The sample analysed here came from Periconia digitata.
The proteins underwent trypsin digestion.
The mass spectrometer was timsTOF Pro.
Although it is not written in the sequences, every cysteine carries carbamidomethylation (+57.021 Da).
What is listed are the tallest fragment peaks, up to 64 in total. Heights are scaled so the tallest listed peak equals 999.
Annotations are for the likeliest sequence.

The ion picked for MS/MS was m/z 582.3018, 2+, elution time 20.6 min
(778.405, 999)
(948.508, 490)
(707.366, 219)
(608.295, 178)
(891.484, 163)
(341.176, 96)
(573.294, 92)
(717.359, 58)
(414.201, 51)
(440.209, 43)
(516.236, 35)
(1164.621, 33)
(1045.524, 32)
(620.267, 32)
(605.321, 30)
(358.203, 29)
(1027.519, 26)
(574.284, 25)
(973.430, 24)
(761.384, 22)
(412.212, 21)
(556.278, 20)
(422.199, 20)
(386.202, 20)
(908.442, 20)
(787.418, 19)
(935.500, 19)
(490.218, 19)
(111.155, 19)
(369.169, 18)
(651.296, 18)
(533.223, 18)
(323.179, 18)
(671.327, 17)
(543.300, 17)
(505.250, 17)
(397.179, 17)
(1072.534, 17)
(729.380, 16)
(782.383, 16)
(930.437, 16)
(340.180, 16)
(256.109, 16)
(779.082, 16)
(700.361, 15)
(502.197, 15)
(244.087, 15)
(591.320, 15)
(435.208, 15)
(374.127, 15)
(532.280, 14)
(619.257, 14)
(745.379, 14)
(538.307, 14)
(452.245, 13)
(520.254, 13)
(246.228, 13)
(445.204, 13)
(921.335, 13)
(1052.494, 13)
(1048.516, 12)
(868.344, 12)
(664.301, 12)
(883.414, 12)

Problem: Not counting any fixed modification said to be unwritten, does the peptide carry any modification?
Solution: No.

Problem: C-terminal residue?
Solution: Lysine (K)

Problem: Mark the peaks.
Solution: 608.295: y5+, 707.366: y6+, 778.405: y7+, 891.484: y8+, 948.508: y9+, 386.202: b4+, 761.384: y7-NH3+, 1045.524: y10-NH3+, 369.169: b4-NH3+, 440.209: b5-NH3+, 358.203: a4+, 573.294: parent-H2O++

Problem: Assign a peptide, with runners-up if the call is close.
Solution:
- TNGIAVNEFAK (99%)

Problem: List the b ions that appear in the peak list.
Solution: b4.